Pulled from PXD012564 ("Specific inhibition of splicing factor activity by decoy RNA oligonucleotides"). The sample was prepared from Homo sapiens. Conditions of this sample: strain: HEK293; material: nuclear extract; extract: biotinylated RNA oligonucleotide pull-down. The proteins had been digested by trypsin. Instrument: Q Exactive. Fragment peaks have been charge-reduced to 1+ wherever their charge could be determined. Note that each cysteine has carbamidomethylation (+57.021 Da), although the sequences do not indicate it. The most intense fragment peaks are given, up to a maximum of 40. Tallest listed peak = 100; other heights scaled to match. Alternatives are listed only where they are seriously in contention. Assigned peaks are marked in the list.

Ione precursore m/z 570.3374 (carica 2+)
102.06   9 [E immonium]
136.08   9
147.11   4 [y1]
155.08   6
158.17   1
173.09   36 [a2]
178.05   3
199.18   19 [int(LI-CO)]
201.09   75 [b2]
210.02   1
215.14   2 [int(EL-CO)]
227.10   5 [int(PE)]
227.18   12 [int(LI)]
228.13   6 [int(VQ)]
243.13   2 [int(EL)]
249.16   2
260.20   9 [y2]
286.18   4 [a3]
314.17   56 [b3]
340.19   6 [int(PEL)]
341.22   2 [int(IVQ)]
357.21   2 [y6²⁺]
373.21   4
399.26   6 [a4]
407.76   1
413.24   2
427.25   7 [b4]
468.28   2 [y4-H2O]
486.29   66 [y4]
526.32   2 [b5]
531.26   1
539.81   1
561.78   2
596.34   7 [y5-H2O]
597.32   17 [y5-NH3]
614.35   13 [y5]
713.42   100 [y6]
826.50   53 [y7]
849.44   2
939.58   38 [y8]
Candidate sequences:
  AELIVQPELK: firm, 99%
PTMs: none
Calculated mass: 1138.6598 Da
Error: +0.4 ppm
Matched intensity: 94%
Bonds covered: 7 of 9
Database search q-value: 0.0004
Protein: Desmoplakin (DSP, P15924)
Measured neutral mass: 1138.660 Da